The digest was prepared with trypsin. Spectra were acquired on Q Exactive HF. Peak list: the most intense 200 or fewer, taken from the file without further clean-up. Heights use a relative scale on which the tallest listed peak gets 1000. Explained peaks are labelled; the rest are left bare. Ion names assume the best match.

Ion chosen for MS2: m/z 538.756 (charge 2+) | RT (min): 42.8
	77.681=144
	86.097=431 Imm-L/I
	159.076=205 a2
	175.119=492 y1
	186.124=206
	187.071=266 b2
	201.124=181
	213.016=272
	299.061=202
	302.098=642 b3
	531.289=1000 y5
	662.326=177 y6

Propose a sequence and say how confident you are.
1. GEDLMPSTAR | 99%

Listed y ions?
y1, y5 and y6.